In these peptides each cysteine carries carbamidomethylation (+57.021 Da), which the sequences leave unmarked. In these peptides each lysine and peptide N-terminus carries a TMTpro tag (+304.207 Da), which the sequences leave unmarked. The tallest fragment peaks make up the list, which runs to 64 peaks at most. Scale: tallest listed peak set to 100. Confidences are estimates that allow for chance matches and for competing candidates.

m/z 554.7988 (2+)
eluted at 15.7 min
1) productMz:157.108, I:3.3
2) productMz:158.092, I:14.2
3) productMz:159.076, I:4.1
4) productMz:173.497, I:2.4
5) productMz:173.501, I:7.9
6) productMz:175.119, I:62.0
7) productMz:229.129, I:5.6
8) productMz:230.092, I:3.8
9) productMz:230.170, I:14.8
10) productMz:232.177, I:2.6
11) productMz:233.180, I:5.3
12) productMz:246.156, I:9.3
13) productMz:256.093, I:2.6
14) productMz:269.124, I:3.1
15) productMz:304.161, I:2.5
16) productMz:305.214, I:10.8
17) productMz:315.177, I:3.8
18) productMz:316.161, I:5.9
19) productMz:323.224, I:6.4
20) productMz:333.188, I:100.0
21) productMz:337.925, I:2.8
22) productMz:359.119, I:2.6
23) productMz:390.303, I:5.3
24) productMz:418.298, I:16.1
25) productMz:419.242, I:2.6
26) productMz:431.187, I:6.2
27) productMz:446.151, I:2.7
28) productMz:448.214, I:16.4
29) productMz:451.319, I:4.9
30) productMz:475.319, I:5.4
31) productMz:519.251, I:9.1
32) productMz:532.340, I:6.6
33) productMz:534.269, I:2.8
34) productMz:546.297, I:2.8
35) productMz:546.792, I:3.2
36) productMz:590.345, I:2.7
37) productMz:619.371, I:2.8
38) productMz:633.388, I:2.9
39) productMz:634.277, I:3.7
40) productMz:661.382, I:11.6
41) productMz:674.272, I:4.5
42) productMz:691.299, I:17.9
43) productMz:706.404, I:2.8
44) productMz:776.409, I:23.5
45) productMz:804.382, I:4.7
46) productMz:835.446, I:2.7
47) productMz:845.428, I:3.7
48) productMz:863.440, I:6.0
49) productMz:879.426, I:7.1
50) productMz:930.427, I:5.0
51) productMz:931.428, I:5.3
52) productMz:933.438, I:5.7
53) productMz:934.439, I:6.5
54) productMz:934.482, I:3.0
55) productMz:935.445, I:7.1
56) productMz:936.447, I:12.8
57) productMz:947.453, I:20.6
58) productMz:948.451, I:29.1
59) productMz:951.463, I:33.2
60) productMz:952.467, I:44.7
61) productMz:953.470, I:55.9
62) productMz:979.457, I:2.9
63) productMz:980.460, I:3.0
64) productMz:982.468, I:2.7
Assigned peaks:
157.11	y1-H2O
158.09	y1-NH3
159.08	int(SA)
175.12	y1
229.13	y2-NH3
246.16	y2
305.21	cleaved tag
315.18	y3-H2O
316.16	y3-NH3
333.19	y3
359.12	int(GGED)
390.30	a1
418.30	b1
431.19	y4-NH3
448.21	y4
475.32	b2
532.34	b3
633.39	a4
634.28	y6
661.38	b4
674.27	y7-NH3
691.30	y7
776.41	b5
835.45	a6
845.43	b6-H2O
863.44	b6
934.48	b7
Top hit: LGGEDSAR
Confidence: near certain, 99%
Error: -1.3 ppm | Bond coverage: 7 of 7 | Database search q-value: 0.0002 | Precursor neutral mass: 1107.583 Da

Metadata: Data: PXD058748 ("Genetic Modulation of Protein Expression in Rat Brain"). Sample source (organism): Rattus norvegicus. The sample: material: whole brain. Protein cleavage by trypsin. The peptide ions were fragmented by HCD; the mass spectrometer was Orbitrap Fusion.